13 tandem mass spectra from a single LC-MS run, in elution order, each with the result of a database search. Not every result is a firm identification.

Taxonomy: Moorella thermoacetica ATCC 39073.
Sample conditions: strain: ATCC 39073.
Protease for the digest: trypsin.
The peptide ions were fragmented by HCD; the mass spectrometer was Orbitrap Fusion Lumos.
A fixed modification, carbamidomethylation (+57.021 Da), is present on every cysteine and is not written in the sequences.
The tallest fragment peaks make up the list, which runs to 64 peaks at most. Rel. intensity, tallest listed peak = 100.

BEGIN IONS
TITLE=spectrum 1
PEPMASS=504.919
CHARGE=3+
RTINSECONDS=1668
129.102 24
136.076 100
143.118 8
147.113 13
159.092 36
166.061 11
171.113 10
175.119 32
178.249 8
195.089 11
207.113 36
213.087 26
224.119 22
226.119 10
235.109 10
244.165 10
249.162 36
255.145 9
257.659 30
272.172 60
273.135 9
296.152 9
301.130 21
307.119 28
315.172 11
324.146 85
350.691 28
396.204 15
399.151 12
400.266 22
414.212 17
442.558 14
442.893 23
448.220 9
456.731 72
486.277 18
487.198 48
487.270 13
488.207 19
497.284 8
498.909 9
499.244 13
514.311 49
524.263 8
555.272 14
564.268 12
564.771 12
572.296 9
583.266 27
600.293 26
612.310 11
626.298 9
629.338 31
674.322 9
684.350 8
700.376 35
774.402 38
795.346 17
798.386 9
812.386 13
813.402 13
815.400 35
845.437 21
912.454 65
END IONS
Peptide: WHYIPDADNKPR with an M+1 precursor (firm, 99%)
Monoisotopic mass: 1510.7317 Da; Bonds covered: 10 of 11; Neutral mass: 1511.735 Da (M+1 peak)
Fragment assignments: 136.076 = immonium Y; 159.092 = immonium W; 175.119 = y1; 213.087 = internal PD; 255.145 = y2-NH3; 257.659 = y4++; 272.172 = y2; 273.135 = internal HY-CO; 296.152 = a2; 301.130 = internal HY; 315.172 = y5++; 324.146 = b2; 350.691 = y6++; 399.151 = internal PDAD; 400.266 = y3; 414.212 = internal HYI; 442.558 = y11+++; 442.893 = y11+++ isotope; 448.220 = y8-NH3++; 456.731 = y8++; 497.284 = y4-NH3; 498.909 = parent-NH3+++; 499.244 = parent-NH3+++ isotope; 514.311 = y4; 572.296 = a4; 600.293 = b4; 612.310 = y5-NH3; 629.338 = y5; 700.376 = y6; 815.400 = y7; 912.454 = y8

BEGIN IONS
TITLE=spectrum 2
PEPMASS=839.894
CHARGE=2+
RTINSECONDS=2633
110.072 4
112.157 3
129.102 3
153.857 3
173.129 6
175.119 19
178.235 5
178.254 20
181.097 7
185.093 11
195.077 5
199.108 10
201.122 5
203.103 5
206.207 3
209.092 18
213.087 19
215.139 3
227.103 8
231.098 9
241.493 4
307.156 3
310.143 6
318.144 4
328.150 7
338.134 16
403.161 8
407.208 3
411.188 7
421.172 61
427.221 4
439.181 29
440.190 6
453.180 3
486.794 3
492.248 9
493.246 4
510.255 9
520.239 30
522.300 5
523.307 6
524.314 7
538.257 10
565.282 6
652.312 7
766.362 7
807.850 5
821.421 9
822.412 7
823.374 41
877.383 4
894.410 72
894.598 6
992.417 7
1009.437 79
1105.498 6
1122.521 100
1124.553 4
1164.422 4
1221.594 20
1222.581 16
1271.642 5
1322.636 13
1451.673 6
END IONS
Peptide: EPETVLDAGNSGTTMR with an M+1 precursor (firm, 99%)
Monoisotopic mass: 1676.7676 Da; Bonds covered: 11 of 15; Neutral mass: 1677.773 Da (M+1 peak)
Fragment assignments: 173.129 = internal TV-CO; 175.119 = y1; 185.093 = internal TT-H2O; 199.108 = a2; 201.122 = internal TV; 203.103 = internal TT; 209.092 = b2-H2O; 213.087 = internal ET-H2O; 227.103 = b2; 231.098 = internal ET; 328.150 = a3; 338.134 = b3-H2O; 407.208 = y3; 427.221 = internal PETV; 439.181 = b4-H2O; 538.257 = b5-H2O; 565.282 = y5; 652.312 = y6; 823.374 = y8; 877.383 = y9-NH3; 894.410 = y9; 992.417 = y10-NH3; 1009.437 = y10; 1105.498 = y11-NH3; 1122.521 = y11; 1221.594 = y12; 1322.636 = y13; 1451.673 = y14

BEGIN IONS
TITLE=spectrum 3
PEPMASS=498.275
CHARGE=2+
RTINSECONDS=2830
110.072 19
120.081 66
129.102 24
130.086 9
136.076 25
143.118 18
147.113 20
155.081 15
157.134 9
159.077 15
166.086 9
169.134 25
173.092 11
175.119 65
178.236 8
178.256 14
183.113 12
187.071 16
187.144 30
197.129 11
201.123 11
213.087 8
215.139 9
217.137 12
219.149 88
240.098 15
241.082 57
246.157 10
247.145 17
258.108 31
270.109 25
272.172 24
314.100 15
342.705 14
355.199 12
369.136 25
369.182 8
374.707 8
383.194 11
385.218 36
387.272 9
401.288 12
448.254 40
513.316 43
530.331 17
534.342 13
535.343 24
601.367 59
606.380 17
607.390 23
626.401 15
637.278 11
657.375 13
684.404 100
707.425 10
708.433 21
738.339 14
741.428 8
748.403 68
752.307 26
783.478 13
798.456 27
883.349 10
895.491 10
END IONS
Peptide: FVM[Oxidation]AELIR with an M+1 precursor (firm, 99%)
Monoisotopic mass: 993.5317 Da; Bonds covered: 5 of 7; Neutral mass: 994.535 Da (M+1 peak)
Fragment assignments: 120.081 = immonium F; 175.119 = y1; 219.149 = a2; 247.145 = b2; 342.705 = y6-CH4SO++; 374.707 = y6++; 401.288 = y3; 530.331 = y4; 601.367 = y5; 684.404 = y6-CH4SO; 748.403 = y6; 783.478 = y7-CH4SO

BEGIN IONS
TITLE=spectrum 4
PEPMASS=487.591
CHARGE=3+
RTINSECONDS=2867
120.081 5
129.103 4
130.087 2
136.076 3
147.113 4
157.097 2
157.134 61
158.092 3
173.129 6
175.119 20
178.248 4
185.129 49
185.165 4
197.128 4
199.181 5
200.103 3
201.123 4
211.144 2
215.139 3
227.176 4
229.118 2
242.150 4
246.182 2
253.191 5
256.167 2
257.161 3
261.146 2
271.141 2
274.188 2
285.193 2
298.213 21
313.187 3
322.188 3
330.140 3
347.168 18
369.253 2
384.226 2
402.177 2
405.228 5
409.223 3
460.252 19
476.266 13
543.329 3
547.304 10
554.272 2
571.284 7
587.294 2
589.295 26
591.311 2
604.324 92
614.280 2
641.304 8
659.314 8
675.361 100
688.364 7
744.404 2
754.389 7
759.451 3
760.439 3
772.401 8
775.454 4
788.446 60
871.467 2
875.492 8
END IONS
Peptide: IAHSYSLVELGDR with an M+1 precursor (firm, 99%)
Monoisotopic mass: 1458.7467 Da; Bonds covered: 9 of 12; Neutral mass: 1459.751 Da (M+1 peak)
Fragment assignments: 136.076 = immonium Y; 157.134 = a2; 158.092 = y1-NH3; 175.119 = y1; 185.129 = b2; 322.188 = b3; 330.140 = y3-NH3; 347.168 = y3; 409.223 = b4; 460.252 = y4; 554.272 = b5-H2O; 571.284 = y5-H2O; 589.295 = y5; 641.304 = b6-H2O; 659.314 = b6; 688.364 = y6; 744.404 = a7; 754.389 = b7-H2O; 772.401 = b7; 871.467 = b8

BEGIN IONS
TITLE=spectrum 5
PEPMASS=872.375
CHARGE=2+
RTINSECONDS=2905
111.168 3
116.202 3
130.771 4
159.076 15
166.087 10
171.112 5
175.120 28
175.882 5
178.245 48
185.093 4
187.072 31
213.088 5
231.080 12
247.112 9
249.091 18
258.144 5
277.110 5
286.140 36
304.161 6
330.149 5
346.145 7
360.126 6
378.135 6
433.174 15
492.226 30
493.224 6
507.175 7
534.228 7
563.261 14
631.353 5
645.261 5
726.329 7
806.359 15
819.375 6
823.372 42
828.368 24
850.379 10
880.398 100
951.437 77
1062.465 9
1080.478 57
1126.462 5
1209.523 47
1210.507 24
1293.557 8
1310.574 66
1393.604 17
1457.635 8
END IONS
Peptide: DAVM[Oxidation]TEEAGPYAGMER with an M+1 precursor (firm, 99%)
Monoisotopic mass: 1741.7287 Da; Bonds covered: 13 of 15; Neutral mass: 1742.735 Da (M+1 peak)
Fragment assignments: 159.076 = a2; 171.112 = internal AV; 175.120 = y1; 187.072 = b2; 231.080 = internal M[Oxidation]T-H2O; 247.112 = internal VM[Oxidation]; 249.091 = internal M[Oxidation]T; 258.144 = a3; 286.140 = b3; 304.161 = y2; 378.135 = internal M[Oxidation]TE; 433.174 = b4; 492.226 = y4; 507.175 = internal M[Oxidation]TEE; 534.228 = b5; 563.261 = y5; 645.261 = b6-H2O; 726.329 = y6; 806.359 = y7-NH3; 823.372 = y7; 880.398 = y8; 951.437 = y9; 1062.465 = y10-H2O; 1080.478 = y10; 1209.523 = y11; 1293.557 = y12-NH3; 1310.574 = y12; 1393.604 = y13-CH4SO

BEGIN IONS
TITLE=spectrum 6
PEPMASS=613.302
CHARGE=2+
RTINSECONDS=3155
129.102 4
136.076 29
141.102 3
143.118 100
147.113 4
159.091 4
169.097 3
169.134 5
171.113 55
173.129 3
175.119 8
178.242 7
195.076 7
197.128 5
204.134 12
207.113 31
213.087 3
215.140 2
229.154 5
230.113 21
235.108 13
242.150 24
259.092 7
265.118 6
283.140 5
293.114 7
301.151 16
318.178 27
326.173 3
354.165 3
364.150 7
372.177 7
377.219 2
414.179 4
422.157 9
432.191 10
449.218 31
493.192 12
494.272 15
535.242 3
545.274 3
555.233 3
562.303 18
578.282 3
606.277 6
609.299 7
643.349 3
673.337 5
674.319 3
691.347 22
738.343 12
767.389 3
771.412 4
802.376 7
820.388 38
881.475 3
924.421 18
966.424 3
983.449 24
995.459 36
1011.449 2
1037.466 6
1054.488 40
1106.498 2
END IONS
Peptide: AVAYEEIMNGK with an M+1 precursor (firm, 99%)
Monoisotopic mass: 1223.5856 Da; Bonds covered: 9 of 10; Neutral mass: 1224.589 Da (M+1 peak)
Fragment assignments: 129.102 = y1-H2O; 136.076 = immonium Y; 143.118 = a2; 147.113 = y1; 171.113 = b2; 204.134 = y2; 207.113 = internal AY-CO; 235.108 = internal AY; 242.150 = b3; 259.092 = internal EE; 265.118 = internal YE-CO; 293.114 = internal YE; 301.151 = y3-NH3; 318.178 = y3; 354.165 = internal EEI-H2O; 364.150 = internal AYE; 372.177 = internal EEI; 422.157 = internal YEE; 432.191 = y4-NH3; 449.218 = y4; 493.192 = internal AYEE; 535.242 = internal YEEI; 545.274 = y5-NH3; 562.303 = y5; 673.337 = y6-H2O; 674.319 = y6-NH3; 691.347 = y6; 802.376 = y7-H2O; 820.388 = y7; 966.424 = y8-NH3; 983.449 = y8; 1037.466 = y9-NH3; 1054.488 = y9

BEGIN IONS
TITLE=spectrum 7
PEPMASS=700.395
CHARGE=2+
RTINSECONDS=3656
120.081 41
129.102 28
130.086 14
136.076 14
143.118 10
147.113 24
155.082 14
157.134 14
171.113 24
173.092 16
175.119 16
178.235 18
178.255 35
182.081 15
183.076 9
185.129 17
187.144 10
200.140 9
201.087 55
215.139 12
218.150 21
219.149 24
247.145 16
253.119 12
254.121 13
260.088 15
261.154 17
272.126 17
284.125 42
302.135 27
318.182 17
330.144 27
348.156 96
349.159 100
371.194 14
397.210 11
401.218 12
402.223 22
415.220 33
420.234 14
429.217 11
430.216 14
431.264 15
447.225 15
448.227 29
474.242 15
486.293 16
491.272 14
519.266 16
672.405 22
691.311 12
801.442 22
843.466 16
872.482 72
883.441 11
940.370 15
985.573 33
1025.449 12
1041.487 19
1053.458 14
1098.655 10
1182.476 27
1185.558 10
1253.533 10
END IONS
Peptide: ATELIAEGALAVNK (firm, 99%)
Monoisotopic mass: 1398.7718 Da; Bonds covered: 9 of 13; Neutral mass: 1398.775 Da; Peptide ends: one end was not made by the enzyme
Fragment assignments: 129.102 = y1-H2O; 130.086 = y1-NH3; 147.113 = y1; 155.082 = b2-H2O; 173.092 = b2; 261.154 = y2; 284.125 = b3-H2O; 302.135 = b3; 371.194 = internal IAEG; 397.210 = b4-H2O; 415.220 = b4; 431.264 = y4; 672.405 = y7; 801.442 = y8; 872.482 = y9; 985.573 = y10; 1098.655 = y11

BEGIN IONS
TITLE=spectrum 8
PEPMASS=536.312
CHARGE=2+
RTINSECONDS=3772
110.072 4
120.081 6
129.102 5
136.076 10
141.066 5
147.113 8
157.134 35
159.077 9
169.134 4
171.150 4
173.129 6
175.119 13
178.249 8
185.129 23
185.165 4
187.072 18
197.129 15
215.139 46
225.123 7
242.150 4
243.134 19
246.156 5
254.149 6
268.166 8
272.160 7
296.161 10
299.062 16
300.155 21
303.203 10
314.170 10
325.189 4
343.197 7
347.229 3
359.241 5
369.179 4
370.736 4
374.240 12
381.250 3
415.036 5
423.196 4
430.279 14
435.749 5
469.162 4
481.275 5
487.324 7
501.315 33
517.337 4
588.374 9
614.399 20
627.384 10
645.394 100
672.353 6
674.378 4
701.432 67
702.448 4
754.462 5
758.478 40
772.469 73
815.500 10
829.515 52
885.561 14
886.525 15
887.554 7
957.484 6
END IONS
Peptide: GEIASLAAIAR (firm, 99%)
Monoisotopic mass: 1070.6084 Da; Bonds covered: 9 of 10; Neutral mass: 1070.609 Da
Fragment assignments: 159.077 = a2; 175.119 = y1; 187.072 = b2; 246.156 = y2; 272.160 = a3; 296.161 = internal EIA-H2O; 300.155 = b3; 314.170 = internal EIA; 343.197 = internal ASLA; 359.241 = y3; 430.279 = y4; 501.315 = y5; 614.399 = y6; 701.432 = y7; 754.462 = y8-H2O; 772.469 = y8; 885.561 = y9

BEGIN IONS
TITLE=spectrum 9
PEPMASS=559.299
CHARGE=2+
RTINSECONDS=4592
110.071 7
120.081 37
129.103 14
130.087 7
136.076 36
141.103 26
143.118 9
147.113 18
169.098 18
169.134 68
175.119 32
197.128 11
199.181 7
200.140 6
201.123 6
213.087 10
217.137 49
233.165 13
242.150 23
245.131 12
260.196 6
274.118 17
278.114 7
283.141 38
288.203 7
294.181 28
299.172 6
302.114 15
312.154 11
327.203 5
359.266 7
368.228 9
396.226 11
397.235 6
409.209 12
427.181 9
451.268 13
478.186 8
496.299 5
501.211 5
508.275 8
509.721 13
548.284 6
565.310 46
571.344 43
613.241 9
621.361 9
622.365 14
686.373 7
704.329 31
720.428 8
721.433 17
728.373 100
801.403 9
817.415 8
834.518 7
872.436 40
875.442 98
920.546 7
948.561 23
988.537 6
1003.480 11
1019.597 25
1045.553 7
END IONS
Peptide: AGLFYNYIR with an M+1 precursor (firm, 99%)
Monoisotopic mass: 1115.5764 Da; Bonds covered: 7 of 8; Neutral mass: 1116.583 Da (M+1 peak)
Fragment assignments: 120.081 = immonium F; 136.076 = immonium Y; 175.119 = y1; 242.150 = b3; 288.203 = y2; 451.268 = y3; 548.284 = y4-NH3; 565.310 = y4; 728.373 = y5; 875.442 = y6; 1045.553 = y8

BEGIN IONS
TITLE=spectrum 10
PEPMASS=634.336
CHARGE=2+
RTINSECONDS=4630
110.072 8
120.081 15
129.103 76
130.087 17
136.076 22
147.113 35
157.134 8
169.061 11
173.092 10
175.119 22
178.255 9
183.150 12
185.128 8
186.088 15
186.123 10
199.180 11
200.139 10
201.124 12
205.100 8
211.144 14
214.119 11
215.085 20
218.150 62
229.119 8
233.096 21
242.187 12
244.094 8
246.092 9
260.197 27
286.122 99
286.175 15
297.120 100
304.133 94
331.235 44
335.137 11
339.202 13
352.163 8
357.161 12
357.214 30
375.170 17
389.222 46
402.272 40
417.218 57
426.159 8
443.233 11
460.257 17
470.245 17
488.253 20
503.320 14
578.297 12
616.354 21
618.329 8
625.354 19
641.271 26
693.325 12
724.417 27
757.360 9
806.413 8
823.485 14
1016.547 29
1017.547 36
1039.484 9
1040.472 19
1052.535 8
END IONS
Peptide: EANEVVFFVGR with an M+1 precursor (tentative, 45%)
Neutral mass: 1266.657 Da (M+1 peak)
Fragment assignments: 120.081 = immonium F; 173.092 = a2; 175.119 = y1; 297.120 = b3-H2O; 426.159 = b4-H2O; 625.354 = y5; 724.417 = y6; 823.485 = y7

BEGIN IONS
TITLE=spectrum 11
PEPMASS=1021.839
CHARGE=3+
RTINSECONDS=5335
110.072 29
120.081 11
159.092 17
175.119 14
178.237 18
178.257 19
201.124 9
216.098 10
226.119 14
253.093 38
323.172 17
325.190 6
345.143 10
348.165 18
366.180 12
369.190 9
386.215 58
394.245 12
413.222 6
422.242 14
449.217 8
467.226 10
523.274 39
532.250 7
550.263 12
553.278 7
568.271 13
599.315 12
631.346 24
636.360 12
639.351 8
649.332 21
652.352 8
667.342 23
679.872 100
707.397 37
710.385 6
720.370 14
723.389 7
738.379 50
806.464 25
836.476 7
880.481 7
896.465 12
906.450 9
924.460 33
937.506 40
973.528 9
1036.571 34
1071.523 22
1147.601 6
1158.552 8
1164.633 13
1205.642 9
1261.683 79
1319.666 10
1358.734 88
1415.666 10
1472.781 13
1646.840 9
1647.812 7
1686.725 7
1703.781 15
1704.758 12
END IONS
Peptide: HDLTTVAWFSQESSNPPQVMVALHPNR with an M+2 precursor (firm, 98%)
Monoisotopic mass: 3060.4876 Da; Bonds covered: 22 of 26; Neutral mass: 3062.495 Da (M+2 peak)
Fragment assignments: 110.072 = immonium H; 120.081 = immonium F; 159.092 = immonium W; 175.119 = y1; 201.124 = internal TV; 216.098 = internal SQ; 226.119 = internal PQ; 253.093 = b2; 323.172 = internal PPQ; 325.190 = internal PQV; 345.143 = internal SQE; 348.165 = b3-H2O; 366.180 = b3; 369.190 = y3-NH3; 386.215 = y3; 422.242 = internal PPQV; 449.217 = b4-H2O; 467.226 = b4; 523.274 = y4; 550.263 = b5-H2O; 553.278 = internal PPQVM; 568.271 = b5; 631.346 = y11++; 636.360 = y5; 639.351 = a6; 649.332 = b6-H2O; 652.352 = internal PPQVMV; 667.342 = b6; 679.872 = y12++; 707.397 = y6; 710.385 = a7; 720.370 = b7-H2O; 738.379 = b7; 806.464 = y7; 896.465 = a8; 906.450 = b8-H2O; 924.460 = b8; 937.506 = y8; 1036.571 = y9; 1071.523 = b9; 1147.601 = y10-NH3; 1158.552 = b10; 1164.633 = y10; 1261.683 = y11; 1358.734 = y12; 1415.666 = b12; 1472.781 = y13; 1646.840 = y15; 1686.725 = b15-NH3; 1703.781 = b15

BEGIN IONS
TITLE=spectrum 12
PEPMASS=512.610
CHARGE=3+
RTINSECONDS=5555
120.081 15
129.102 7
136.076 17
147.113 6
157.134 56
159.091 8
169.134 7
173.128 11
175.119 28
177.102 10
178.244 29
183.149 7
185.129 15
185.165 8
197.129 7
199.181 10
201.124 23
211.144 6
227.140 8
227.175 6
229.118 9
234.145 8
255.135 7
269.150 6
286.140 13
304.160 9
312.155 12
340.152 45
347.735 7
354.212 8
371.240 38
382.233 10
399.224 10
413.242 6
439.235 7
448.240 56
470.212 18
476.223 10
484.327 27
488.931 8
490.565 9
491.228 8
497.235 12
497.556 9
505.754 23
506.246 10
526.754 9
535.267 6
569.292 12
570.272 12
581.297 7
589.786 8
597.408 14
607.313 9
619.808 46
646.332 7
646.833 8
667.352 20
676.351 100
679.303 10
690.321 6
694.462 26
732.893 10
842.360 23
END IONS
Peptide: AIIVEDYPLLPVR + a calcium ion in place of two protons (+37.947 Da) (site open) (good, 90%)
Neutral mass: 1534.808 Da
Fragment assignments: 136.076 = immonium Y; 157.134 = a2; 169.134 = internal PV-CO; 175.119 = y1; 183.149 = internal PL-CO; 185.129 = b2; 197.129 = internal PV; 199.181 = internal II-CO; 201.124 = internal VE-CO; 211.144 = internal PL; 227.175 = internal II; 229.118 = internal VE; 347.735 = y6++; 354.212 = y3-NH3; 371.240 = y3; 484.327 = y4; 488.931 = y12+++; 497.235 = y8-NH3++; 505.754 = y8++; 570.272 = y9++; 597.408 = y5; 619.808 = y10++; 667.352 = y11-H2O++; 676.351 = y11++; 679.303 = b6; 694.462 = y6; 732.893 = y12++; 842.360 = b7

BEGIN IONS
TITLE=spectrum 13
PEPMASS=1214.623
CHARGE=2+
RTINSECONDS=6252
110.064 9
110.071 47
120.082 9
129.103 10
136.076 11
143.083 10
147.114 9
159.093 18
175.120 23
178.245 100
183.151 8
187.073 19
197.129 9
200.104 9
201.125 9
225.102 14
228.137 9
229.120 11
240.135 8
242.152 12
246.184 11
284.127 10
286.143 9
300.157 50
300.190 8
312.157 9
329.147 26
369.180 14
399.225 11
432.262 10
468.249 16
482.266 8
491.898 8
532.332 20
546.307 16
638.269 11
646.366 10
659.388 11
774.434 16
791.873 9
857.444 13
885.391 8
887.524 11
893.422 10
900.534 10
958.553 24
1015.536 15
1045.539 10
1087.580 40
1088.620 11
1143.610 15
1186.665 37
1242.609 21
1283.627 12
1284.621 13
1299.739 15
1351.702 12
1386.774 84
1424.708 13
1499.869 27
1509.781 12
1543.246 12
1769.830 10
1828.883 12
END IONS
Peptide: ADIVSIDGFSAHADQAGLLNWVK with an M+1 precursor (firm, 99%)
Monoisotopic mass: 2426.2230 Da; Bonds covered: 14 of 22; Neutral mass: 2427.231 Da (M+1 peak)
Fragment assignments: 110.071 = immonium H; 120.082 = immonium F; 129.103 = y1-H2O; 147.114 = y1; 159.093 = immonium W; 187.073 = b2; 242.152 = internal AGL; 246.184 = y2; 286.143 = internal IDG; 300.157 = b3; 300.190 = internal IVS; 399.225 = b4; 432.262 = y3; 468.249 = b5-H2O; 546.307 = y4; 659.388 = y5; 857.444 = y16++; 900.534 = y8; 1143.610 = y10; 1284.621 = b13; 1351.702 = y12; 1509.781 = y14; 1828.883 = y17